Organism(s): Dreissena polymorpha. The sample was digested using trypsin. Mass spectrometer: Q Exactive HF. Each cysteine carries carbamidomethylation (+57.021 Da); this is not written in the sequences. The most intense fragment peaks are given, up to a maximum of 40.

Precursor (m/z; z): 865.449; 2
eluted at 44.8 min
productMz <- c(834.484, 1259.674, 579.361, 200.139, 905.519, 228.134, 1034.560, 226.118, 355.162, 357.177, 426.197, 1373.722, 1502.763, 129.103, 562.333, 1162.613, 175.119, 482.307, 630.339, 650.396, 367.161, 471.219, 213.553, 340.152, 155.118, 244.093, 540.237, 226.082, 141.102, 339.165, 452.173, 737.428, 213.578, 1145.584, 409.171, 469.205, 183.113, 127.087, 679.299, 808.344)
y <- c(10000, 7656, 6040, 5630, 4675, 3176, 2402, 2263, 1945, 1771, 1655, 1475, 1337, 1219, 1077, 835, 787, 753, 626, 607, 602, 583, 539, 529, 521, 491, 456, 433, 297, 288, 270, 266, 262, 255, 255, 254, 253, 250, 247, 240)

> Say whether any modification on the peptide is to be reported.
No, none.

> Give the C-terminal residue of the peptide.
The residue is arginine (R).

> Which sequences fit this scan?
{"NIENPQEAPSAPPPIR": 0.99}

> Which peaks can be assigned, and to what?
mz,ion
175.119,y1
200.139,a2
226.082,int EN-18
226.118,int PQ
228.134,b2
244.093,int EN
339.165,b3-18
340.152,b3-17
355.162,int PQE
357.177,b3
426.197,int PQEA
469.205,int ENPQ
471.219,b4
482.307,y4
562.333,y5-17
579.361,y5
630.339,y12^2+
650.396,y6
679.299,b6-17
737.428,y7
808.344,b7-17
834.484,y8
905.519,y9
1034.560,y10
1145.584,y11-17
1162.613,y11
1259.674,y12
1373.722,y13
1502.763,y14

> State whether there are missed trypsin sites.
No missed cleavages.

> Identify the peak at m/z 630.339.
What appears at m/z 630.339 is y12^2+, namely the last 12 residues (PQEAPSAPPPIR), charge 2+.

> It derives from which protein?
WH1 domain-containing protein (DPMN_088848, A0A9D4KVA4), residues 318 to 333.

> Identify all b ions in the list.
b2, b3 and b4.